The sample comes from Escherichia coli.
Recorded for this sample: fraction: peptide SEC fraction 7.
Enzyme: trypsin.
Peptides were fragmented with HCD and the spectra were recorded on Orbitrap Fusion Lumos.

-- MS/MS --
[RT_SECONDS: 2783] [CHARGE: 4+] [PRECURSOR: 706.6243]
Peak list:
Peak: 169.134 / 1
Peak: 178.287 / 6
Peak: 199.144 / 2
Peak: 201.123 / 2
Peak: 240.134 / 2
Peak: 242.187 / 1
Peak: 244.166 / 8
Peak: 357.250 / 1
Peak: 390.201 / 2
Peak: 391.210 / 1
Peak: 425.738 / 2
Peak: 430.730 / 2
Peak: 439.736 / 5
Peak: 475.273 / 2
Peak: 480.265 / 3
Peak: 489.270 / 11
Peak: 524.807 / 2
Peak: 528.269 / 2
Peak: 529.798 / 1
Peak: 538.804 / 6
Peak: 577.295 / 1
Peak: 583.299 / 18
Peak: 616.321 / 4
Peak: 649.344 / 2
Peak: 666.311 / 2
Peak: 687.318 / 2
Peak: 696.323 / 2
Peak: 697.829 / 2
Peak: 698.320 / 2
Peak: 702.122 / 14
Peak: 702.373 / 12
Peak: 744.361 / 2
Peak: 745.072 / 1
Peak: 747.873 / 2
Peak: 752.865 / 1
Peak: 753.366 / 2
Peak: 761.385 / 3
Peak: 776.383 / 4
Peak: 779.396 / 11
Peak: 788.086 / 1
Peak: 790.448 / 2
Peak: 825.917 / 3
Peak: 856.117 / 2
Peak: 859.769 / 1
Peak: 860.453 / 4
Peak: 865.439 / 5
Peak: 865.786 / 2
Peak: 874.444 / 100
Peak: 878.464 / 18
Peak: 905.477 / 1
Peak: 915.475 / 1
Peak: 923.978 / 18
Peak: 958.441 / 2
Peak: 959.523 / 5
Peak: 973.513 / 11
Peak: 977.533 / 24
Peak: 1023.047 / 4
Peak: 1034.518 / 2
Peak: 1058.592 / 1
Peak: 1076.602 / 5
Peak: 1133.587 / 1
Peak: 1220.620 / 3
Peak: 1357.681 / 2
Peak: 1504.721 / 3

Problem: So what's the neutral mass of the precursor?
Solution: With 1.00728 as the proton mass, (m/z − 1.00728) × 4 = 2822.468 Da.

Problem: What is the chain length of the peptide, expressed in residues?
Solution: 26 residues.

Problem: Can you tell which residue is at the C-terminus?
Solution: K, lysine.

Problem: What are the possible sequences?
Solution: EKGYTSLVVVPVGHHSVEDFNATLPK 99%

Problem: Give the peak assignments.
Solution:
mz,ion
244.166,y2 +PK
357.250,y3 +L
790.448,y7
905.477,y8 +D
1034.518,y9 +E
1133.587,y10 +V
1220.620,y11 +S
1357.681,y12 +H
747.873,y13^2 +H
776.383,y14^2 +G
825.917,y15^2 +V
874.444,y16^2 +P
583.299,y16^3
923.978,y17^2 +V
616.321,y17^3
973.513,y18^2 +V
649.344,y18^3
1023.047,y19^2 +V
856.117,y24^3
666.311,b6
779.396,b7 +L
390.201,b7^2
878.464,b8 +V
439.736,b8^2
977.533,b9 +V
489.270,b9^2
1076.602,b10 +V
538.804,b10^2
865.439,y16-H2O^2
240.134,b2-H2O
761.385,b7-H2O
860.453,b8-H2O
430.730,b8-H2O^2
959.523,b9-H2O
480.265,b9-H2O^2
1058.592,b10-H2O
529.798,b10-H2O^2
702.122,prec-H2O^4
702.373,prec-NH3^4
199.144,int. VV
201.123,int. SL
391.210,int. PVGH
528.269,int. PVGHH

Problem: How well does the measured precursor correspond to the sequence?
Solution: +2.8 ppm, based on a calculated m/z of 706.6223.

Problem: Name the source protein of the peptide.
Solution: Oxygen-insensitive NAD(P)H nitroreductase (nfsB, P38489), residues 180 to 205 (not unique: other genes encoding it, 1).

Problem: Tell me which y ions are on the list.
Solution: y2, y3, y7, y8, y9, y10, y11, y12, y13, y14, y15, y16, y17, y18, y19 and y24.

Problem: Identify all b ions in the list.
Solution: b6, b7, b8, b9 and b10.